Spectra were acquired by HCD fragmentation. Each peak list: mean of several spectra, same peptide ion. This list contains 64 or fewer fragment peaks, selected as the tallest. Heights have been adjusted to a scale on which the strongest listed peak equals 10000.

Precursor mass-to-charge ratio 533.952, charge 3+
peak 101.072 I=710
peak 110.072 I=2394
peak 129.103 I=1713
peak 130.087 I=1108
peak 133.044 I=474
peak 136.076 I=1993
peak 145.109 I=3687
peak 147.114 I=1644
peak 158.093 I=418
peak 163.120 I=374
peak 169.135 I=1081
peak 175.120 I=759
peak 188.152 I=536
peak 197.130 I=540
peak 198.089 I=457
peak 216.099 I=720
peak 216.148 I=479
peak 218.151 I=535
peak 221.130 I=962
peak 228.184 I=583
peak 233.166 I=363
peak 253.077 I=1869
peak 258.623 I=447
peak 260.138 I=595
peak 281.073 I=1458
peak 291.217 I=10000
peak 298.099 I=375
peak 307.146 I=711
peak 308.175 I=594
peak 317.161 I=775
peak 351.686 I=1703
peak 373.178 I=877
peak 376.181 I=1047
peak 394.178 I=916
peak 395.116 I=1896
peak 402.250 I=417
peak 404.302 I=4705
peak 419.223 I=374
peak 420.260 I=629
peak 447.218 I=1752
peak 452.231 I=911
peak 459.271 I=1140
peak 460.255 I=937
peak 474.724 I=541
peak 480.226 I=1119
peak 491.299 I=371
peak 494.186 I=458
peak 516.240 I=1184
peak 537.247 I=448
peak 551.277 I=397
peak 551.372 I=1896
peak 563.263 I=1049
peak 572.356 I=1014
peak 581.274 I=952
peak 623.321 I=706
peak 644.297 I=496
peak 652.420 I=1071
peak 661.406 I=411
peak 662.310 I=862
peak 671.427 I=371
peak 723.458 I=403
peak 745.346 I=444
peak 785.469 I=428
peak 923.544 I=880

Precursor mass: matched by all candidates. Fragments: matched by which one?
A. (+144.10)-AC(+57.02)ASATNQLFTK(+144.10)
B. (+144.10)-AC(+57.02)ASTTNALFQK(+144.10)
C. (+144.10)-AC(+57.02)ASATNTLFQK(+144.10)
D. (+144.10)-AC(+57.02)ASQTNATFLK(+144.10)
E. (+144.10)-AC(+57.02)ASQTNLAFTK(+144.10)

Final answer: D, (+144.10)-AC(+57.02)ASQTNATFLK(+144.10). Matching b and y ions: 5 for A, 4 for B, 4 for C, 9 for D and 6 for E.

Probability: 99%
Assigned peaks: 291.22 = y1, 404.30 = y2, 551.37 = y3, 652.42 = y4, 723.46 = y5, 216.15 = b1, 376.18 = b2, 447.22 = b3, 662.31 = b5, 516.24 = b4-H2O, 644.30 = b5-H2O, 745.35 = b6-H2O, 188.15 = a1, 419.22 = a3, 101.07 = imm Q, 133.04 = imm C(cam), 145.11 = whole tag